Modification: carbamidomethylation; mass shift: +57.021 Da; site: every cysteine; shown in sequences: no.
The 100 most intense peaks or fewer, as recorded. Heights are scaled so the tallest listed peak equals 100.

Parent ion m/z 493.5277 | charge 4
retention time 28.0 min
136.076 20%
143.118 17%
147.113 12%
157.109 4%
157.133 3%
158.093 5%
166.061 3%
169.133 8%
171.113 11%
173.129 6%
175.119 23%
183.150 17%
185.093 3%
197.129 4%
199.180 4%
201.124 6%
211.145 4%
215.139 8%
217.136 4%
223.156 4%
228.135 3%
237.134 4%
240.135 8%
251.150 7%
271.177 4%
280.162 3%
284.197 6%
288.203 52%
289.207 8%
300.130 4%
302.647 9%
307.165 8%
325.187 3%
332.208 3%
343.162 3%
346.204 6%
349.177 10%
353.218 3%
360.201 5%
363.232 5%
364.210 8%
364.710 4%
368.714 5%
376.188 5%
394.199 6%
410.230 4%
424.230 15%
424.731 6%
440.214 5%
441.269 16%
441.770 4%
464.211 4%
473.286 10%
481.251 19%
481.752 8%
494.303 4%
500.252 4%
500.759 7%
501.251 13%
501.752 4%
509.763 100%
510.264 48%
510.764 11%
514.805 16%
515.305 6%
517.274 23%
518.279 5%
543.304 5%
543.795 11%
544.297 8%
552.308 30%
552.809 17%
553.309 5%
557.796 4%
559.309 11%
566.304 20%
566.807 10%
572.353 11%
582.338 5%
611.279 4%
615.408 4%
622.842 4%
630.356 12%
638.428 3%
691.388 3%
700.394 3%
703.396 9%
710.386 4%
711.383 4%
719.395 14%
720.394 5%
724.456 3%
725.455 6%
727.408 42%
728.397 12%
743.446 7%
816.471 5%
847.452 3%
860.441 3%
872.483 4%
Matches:
1. RPLTGGHQNGIIPINDLR - secure
Theoretical neutral mass: 1970.0810 Da; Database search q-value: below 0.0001; Protein: Adducin related protein (EmuJ_000830600, A0A068YEQ8); Species: Echinococcus multilocularis; Precursor neutral mass: 1970.082 Da
Labelled peaks: 143.118 = internal-GI-CO; 157.109 = y1-H2O; 158.093 = y1-NH3; 171.113 = internal-GI; 175.119 = y1; 183.150 = internal-PL-CO; 197.129 = internal-LT-H2O; 211.145 = internal-PL; 215.139 = internal-LT; 228.135 = internal-IN; 237.134 = b2-NH3; 271.177 = y2-NH3; 284.197 = internal-GII; 288.203 = y2; 289.207 = y2+i; 300.130 = internal-QNG; 325.187 = internal-PIN; 343.162 = internal-IND; 360.201 = b7(2+); 364.210 = y6(2+); 364.710 = y6(2+)+i; 424.230 = b8(2+); 424.731 = b8(2+)+i; 440.214 = internal-PIND; 481.251 = b9(2+); 481.752 = b9(2+)+i; 500.252 = y4-NH3; 500.759 = b10-H2O(2+); 501.251 = b10-NH3(2+); 501.752 = b10-NH3(2+)+i; 509.763 = b10(2+); 510.264 = b10(2+)+i; 510.764 = b10(2+)+2i; 517.274 = y4; 518.279 = y4+i; 557.796 = b11-NH3(2+); 566.304 = b11(2+); 566.807 = b11(2+)+i; 582.338 = b6; 622.842 = b12(2+); 630.356 = y5; 710.386 = y6-NH3; 711.383 = y6-NH3+i; 719.395 = b7; 720.394 = b7+i; 727.408 = y6; 847.452 = b8

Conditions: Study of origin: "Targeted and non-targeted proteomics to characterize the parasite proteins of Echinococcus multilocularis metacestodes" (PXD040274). Sample from Echinococcus multilocularis. Sample details: material: metacestode vesicle tissue; method: nanoLC C18, Q Exactive, data-dependent label-free. The proteins had been digested by trypsin. Spectra were acquired by HCD fragmentation.